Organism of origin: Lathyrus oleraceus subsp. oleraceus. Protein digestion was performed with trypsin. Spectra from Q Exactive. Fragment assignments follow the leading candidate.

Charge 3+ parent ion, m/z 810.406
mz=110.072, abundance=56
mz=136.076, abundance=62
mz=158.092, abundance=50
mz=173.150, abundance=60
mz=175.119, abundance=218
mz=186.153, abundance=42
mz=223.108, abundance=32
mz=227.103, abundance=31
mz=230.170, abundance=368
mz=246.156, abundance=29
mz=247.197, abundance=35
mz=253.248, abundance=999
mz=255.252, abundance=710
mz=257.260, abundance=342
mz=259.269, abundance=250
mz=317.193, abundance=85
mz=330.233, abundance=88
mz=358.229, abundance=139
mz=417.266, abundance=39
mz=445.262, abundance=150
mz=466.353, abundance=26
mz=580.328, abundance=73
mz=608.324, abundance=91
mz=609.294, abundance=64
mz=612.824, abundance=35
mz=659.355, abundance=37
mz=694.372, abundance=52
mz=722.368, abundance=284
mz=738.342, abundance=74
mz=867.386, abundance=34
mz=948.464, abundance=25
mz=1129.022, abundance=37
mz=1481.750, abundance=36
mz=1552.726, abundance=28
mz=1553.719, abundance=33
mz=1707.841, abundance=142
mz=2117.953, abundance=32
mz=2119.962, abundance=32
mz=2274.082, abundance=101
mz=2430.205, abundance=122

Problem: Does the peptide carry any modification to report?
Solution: Yes. To be listed: a TMT 6/10/11-plex tag on the N-terminus and a TMT 6/10/11-plex tag on K9.

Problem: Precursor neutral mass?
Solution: Taking the proton mass 1.00728 off the m/z and then multiplying by 3 gives 2428.196 Da.

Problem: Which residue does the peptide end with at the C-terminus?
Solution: Arginine, R.

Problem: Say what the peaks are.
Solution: {"230.170": "cleaved tag", "722.368": "b4", "175.119": "y1", "445.262": "b2", "1707.841": "y12", "358.229": "b1", "608.324": "b3", "330.233": "a1", "317.193": "y3", "738.342": "y6", "580.328": "a3", "609.294": "y5", "136.076": "Y immonium", "694.372": "a4", "158.092": "y1-17", "417.266": "a2", "1481.750": "y10", "612.824": "y8^2", "867.386": "y7", "246.156": "y2", "948.464": "b6"}

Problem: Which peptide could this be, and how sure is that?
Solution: (tmt)-QSYNPEQEK(tmt)EEYEAAR
Conf.: confident

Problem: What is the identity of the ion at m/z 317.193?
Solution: Peak at m/z 317.193, assigned y3: the last 3 residues (AAR), charge 1+.

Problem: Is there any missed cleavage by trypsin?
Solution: 1 left uncut: after K9.

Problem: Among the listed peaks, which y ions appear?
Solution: y1, y2, y3, y5, y6, y7, y8, y10 and y12.